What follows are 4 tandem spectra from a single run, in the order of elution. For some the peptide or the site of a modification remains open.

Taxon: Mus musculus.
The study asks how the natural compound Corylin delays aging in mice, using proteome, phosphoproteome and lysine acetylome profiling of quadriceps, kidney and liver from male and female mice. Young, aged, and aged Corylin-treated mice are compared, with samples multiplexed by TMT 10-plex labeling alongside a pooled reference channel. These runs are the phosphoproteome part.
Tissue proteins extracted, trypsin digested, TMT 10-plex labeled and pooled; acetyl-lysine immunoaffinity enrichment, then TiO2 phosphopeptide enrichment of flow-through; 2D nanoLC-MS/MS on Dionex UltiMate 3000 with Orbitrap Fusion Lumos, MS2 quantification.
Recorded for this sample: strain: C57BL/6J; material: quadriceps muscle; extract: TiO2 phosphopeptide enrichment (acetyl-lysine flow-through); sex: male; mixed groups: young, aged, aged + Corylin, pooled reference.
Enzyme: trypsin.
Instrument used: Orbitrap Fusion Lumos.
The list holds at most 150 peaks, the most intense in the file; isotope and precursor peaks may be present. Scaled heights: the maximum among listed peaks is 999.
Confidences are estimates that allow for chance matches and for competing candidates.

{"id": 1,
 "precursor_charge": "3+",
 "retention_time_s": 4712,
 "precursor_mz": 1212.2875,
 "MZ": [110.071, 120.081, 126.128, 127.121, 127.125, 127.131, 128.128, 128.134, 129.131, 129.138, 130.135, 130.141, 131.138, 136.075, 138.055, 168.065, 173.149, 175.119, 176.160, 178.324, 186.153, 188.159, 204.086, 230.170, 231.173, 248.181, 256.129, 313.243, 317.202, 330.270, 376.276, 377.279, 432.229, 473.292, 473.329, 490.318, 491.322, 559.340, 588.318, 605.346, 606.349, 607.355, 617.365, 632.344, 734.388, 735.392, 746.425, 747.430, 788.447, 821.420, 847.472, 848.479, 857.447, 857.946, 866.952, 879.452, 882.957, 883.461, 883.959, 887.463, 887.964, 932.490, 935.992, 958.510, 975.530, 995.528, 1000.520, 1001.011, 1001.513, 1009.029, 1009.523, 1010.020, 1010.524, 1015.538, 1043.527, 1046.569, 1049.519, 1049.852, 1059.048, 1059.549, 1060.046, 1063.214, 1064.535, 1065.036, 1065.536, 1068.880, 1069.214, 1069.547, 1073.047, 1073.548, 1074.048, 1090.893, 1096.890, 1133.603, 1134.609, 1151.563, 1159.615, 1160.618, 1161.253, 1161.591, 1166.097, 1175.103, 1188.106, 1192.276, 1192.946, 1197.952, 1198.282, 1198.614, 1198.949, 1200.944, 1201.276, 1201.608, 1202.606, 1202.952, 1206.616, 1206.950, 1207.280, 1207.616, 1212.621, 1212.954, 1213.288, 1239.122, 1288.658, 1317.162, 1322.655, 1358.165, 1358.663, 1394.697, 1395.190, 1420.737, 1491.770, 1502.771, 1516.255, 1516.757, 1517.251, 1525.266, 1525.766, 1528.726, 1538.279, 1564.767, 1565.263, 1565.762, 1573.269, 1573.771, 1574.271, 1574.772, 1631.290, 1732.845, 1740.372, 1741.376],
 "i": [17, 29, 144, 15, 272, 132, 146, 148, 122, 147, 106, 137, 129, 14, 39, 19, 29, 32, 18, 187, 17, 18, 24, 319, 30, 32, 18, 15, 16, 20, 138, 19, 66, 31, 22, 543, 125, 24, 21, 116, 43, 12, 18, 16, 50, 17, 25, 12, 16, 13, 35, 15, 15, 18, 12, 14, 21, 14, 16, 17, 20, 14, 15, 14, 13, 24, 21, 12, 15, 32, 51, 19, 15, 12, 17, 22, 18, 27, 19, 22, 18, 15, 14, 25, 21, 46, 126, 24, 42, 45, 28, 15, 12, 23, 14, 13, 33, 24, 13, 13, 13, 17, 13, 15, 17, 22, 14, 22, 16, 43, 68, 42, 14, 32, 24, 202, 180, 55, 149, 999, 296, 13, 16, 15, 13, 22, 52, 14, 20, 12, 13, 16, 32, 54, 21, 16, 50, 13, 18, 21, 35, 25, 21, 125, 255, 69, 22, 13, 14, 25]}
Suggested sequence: [TMT6plex]-SDLSRELEEISERLEEAGGATSAQVE[Dehydrated]M[Oxidation]NK[TMT6plex] (50%); alternatively [TMT6plex]-SDLSRELEEISERLEEAGGATS[Dehydrated]AQVEM[Oxidation]NK[TMT6plex] (25%); alternatively [TMT6plex]-SDLSRELEEISERLEEAGGAT[Dehydrated]SAQVEM[Oxidation]NK[TMT6plex] (10%)
Protein: Myosin-8 (Myh8, P13542)
Taxon: Mus musculus
Peaks accounted for under the best match: 376.276 [y1], 490.318 [y2], 317.202 [b1], 432.229 [b2], 632.344 [b4], 788.447 [b5], 1159.615 [b8], 1288.658 [b9], 887.463 [b13++], 1073.047 [b16++], 1394.697 [b24++], 1573.269 [b27++], 473.292 [y2-NH3], 1065.036 [y18-H2O++], 1064.535 [b16-NH3++], 1206.616 [prec-NH3+++], 230.170 [tag ion], 126.128 [reporter ion], 127.121 [reporter ion], 127.125 [reporter ion], 127.131 [reporter ion], 128.128 [reporter ion], 128.134 [reporter ion], 129.131 [reporter ion], 129.138 [reporter ion], 130.135 [reporter ion], 130.141 [reporter ion], 131.138 [reporter ion], 231.173 [tag ion iso1], 377.279 [y1 iso1], 491.322 [y2 iso1], 887.964 [b13++ iso1], 1065.536 [y18-H2O++ iso1], 1073.548 [b16++ iso1], 1074.048 [b16++ iso2], 1160.618 [b8 iso1], 1395.190 [b24++ iso1]

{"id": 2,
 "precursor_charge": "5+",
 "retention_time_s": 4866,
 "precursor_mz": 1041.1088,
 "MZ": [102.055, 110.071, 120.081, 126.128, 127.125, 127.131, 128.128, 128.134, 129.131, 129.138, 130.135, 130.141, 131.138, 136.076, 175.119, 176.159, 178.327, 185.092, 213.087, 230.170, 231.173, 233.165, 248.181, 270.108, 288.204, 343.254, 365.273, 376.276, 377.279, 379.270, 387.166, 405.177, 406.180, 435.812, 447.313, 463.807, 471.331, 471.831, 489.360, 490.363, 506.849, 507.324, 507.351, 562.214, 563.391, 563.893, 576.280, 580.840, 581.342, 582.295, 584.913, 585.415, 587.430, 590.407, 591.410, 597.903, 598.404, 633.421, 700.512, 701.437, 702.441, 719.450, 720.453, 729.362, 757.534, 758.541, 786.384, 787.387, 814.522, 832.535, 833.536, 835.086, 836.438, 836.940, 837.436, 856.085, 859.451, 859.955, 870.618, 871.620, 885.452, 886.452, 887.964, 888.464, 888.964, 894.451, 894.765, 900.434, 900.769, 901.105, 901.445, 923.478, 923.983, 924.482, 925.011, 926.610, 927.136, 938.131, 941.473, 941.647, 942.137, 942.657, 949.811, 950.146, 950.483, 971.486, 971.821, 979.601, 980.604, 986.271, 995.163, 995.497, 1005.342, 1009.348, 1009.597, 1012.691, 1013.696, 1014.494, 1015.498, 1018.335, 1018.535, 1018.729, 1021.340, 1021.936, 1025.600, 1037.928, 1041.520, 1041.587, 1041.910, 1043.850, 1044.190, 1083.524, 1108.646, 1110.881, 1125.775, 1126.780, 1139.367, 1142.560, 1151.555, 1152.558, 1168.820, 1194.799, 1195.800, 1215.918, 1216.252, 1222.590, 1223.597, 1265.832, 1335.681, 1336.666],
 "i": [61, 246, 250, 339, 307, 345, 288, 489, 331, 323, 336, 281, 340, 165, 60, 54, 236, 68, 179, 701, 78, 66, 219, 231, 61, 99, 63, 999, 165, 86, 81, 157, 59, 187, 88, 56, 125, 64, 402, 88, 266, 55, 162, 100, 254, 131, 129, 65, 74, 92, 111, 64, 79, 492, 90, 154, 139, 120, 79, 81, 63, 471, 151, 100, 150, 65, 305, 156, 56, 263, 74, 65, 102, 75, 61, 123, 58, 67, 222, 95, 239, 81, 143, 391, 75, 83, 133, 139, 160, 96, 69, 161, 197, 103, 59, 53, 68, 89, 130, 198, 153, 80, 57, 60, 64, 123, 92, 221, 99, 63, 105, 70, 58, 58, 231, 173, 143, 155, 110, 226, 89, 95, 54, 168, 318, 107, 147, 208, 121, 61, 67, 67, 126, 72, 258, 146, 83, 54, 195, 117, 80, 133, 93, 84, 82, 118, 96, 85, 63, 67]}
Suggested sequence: [TMT6plex]-LK[TMT6plex]PESM[Oxidation]YET[Phospho]WEDDLDGIHIVAFAEEADPDGYEFLETLK[TMT6plex] selected as M+2 (45%); alternatively [TMT6plex]-LK[TMT6plex]PESM[Oxidation]Y[Phospho]ETWEDDLDGIHIVAFAEEADPDGYEFLETLK[TMT6plex] selected as M+2 (30%); alternatively [TMT6plex]-LK[TMT6plex]PESM[Oxidation]YETWEDDLDGIHIVAFAEEADPDGY[Phospho]EFLETLK[TMT6plex] selected as M+2 (10%)
Protein: Calsequestrin-1 (Casq1, O09165)
Taxon: Mus musculus
Peaks accounted for under the best match: 376.276 [y1], 489.360 [y2], 590.407 [y3], 719.450 [y4], 832.535 [y5], 979.601 [y6], 1108.646 [y7], 343.254 [b1], 700.512 [b2], 926.610 [b4], 463.807 [b4++], 507.324 [b5++], 580.840 [b6++], 701.437 [y4-H2O], 814.522 [y5-H2O], 270.108 [PDG internal], 562.214 [PDGYE internal], 102.055 [E immonium], 110.071 [H immonium], 120.081 [F immonium], 136.076 [Y immonium], 230.170 [tag ion], 126.128 [reporter ion], 127.125 [reporter ion], 127.131 [reporter ion], 128.128 [reporter ion], 128.134 [reporter ion], 129.131 [reporter ion], 129.138 [reporter ion], 130.135 [reporter ion], 130.141 [reporter ion], 131.138 [reporter ion], 231.173 [tag ion iso1], 377.279 [y1 iso1], 490.363 [y2 iso1], 581.342 [b6++ iso1], 591.410 [y3 iso1], 702.441 [y4-H2O iso1], 720.453 [y4 iso1], 833.536 [y5 iso1], 980.604 [y6 iso1]

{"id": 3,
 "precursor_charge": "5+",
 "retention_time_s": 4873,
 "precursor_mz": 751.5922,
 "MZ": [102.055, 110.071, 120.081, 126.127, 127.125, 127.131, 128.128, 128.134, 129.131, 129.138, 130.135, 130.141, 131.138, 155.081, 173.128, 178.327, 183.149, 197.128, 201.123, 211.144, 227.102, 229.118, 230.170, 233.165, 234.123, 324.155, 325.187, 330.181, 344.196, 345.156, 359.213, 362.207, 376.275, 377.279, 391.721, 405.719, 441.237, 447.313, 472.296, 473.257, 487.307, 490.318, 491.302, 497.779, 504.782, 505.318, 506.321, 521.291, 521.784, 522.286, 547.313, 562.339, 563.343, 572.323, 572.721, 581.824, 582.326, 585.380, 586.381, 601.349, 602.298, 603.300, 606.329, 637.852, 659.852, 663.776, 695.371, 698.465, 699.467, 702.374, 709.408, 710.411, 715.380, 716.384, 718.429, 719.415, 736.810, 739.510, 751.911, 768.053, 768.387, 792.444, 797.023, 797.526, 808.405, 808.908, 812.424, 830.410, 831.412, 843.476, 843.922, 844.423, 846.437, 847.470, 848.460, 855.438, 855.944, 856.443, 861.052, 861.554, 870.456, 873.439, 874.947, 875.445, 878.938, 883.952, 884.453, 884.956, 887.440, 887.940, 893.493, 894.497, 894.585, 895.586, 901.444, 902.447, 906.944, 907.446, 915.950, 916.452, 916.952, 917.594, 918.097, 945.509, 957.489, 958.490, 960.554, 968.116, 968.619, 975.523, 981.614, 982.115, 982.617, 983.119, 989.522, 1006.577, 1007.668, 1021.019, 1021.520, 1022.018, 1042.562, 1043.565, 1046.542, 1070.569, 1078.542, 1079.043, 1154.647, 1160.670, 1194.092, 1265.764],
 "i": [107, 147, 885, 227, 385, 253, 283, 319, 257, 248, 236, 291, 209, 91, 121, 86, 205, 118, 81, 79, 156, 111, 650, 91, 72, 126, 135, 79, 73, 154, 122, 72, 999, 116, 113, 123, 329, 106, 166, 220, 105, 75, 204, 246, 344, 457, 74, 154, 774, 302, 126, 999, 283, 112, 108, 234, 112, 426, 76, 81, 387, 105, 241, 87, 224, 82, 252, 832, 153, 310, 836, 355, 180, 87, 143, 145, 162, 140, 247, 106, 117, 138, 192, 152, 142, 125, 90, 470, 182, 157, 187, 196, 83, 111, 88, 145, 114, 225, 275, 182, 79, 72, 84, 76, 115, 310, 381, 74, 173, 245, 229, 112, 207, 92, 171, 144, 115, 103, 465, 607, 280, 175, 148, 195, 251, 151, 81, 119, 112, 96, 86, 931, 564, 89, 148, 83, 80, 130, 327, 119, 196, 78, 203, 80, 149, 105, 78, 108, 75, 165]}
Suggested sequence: [TMT6plex]-NEELDAMMK[TMT6plex]EASGPINFTVFLTM[Oxidation]FGEK[TMT6plex] selected as M+1 (75%); alternatively [TMT6plex]-NEELDAMMK[TMT6plex]EASGPIN[Deamidated]FTVFLTM[Oxidation]FGEK[TMT6plex] (10%)
Peaks accounted for under the best match: 376.275 [y1], 505.318 [y2], 562.339 [y3], 709.408 [y4], 856.443 [y5], 957.489 [y6], 1070.569 [y7], 473.257 [b2], 602.298 [b3], 715.380 [b4], 830.410 [b5], 901.444 [b6], 487.307 [y2-H2O], 792.444 [y5-CH4SO], 893.493 [y6-CH4SO], 1006.577 [y7-CH4SO], 325.187 [PIN internal], 344.196 [FLT-H2O internal], 362.207 [FLT internal], 102.055 [E immonium], 120.081 [F immonium], 230.170 [tag ion], 126.127 [reporter ion], 127.125 [reporter ion], 127.131 [reporter ion], 128.128 [reporter ion], 128.134 [reporter ion], 129.131 [reporter ion], 129.138 [reporter ion], 130.135 [reporter ion], 130.141 [reporter ion], 131.138 [reporter ion], 377.279 [y1 iso1], 506.321 [y2 iso1], 563.343 [y3 iso1], 603.300 [b3 iso1], 710.411 [y4 iso1], 716.384 [b4 iso1], 831.412 [b5 iso1], 894.497 [y6-CH4SO iso1], 902.447 [b6 iso1], 958.490 [y6 iso1]

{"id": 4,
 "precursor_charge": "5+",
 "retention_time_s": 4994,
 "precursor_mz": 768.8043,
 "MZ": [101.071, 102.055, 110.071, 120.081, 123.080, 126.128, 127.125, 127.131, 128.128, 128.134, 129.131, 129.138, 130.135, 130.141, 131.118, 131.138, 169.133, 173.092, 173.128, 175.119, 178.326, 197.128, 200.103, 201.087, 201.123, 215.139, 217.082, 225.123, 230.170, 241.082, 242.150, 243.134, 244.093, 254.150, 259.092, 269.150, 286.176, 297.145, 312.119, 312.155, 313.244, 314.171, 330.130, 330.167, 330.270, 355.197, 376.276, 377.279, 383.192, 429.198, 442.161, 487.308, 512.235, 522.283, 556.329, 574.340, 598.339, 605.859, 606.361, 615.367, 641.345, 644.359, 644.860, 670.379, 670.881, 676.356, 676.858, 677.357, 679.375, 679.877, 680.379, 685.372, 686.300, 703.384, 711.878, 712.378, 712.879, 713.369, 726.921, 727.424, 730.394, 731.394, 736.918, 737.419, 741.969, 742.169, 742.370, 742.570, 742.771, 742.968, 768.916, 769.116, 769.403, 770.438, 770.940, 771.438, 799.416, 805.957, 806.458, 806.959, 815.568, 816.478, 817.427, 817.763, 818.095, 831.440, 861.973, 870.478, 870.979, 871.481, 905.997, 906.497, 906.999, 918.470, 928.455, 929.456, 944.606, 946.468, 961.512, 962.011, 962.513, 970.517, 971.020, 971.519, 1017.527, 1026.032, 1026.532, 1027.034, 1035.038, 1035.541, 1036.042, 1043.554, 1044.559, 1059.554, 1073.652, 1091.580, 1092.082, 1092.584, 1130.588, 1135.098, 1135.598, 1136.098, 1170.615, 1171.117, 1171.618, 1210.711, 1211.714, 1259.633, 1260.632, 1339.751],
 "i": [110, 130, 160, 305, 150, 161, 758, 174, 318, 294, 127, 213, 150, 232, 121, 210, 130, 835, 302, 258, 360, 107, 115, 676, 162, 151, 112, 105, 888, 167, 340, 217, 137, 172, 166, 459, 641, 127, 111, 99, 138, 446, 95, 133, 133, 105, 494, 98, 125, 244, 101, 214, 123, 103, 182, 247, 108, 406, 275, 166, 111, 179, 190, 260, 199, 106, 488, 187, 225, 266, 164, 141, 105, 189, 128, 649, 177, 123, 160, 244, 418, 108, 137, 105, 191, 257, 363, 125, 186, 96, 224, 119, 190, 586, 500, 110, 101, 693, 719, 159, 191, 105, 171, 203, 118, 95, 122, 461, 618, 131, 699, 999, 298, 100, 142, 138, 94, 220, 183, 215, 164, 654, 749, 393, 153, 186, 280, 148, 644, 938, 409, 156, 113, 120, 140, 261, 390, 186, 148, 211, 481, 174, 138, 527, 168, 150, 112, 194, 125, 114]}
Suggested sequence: [TMT6plex]-QIDQEK[Lactyl]SELQASLEEAEASLEHEEGK[TMT6plex]ILR (75%)
Peaks accounted for: 175.119 [y1], 815.568 [y5], 944.606 [y6], 1073.652 [y7], 1210.711 [y8], 605.859 [y8++], 1339.751 [y9], 670.379 [y9++], 726.921 [y10++], 770.438 [y11++], 805.957 [y12++], 870.478 [y13++], 905.997 [y14++], 970.517 [y15++], 1035.038 [y16++], 1091.580 [y17++], 1135.098 [y18++], 1170.615 [y19++], 1043.554 [b6], 522.283 [b6++], 1130.588 [b7], 1259.633 [b8], 861.973 [y13-NH3++], 961.512 [y15-H2O++], 1026.032 [y16-H2O++], 1026.532 [b6-NH3], 312.119 [EEA-H2O internal], 312.155 [SEL-H2O internal], 330.130 [EEA internal], 330.167 [SEL internal], 101.071 [Q immonium], 102.055 [E immonium], 110.071 [H immonium], 230.170 [tag ion], 126.128 [reporter ion], 127.125 [reporter ion], 127.131 [reporter ion], 128.128 [reporter ion], 128.134 [reporter ion], 129.131 [reporter ion], 129.138 [reporter ion], 130.135 [reporter ion], 130.141 [reporter ion], 131.138 [reporter ion], 606.361 [y8++ iso1], 670.881 [y9++ iso1], 727.424 [y10++ iso1], 770.940 [y11++ iso1], 771.438 [y11++ iso2], 806.458 [y12++ iso1], 806.959 [y12++ iso2], 870.979 [y13++ iso1], 871.481 [y13++ iso2], 906.497 [y14++ iso1], 906.999 [y14++ iso2], 962.011 [y15-H2O++ iso1], 962.513 [y15-H2O++ iso2], 971.020 [y15++ iso1], 971.519 [y15++ iso2], 1035.541 [y16++ iso1], 1036.042 [y16++ iso2], 1044.559 [b6 iso1], 1092.082 [y17++ iso1], 1092.584 [y17++ iso2], 1135.598 [y18++ iso1], 1136.098 [y18++ iso2], 1211.714 [y8 iso1], 1260.632 [b8 iso1]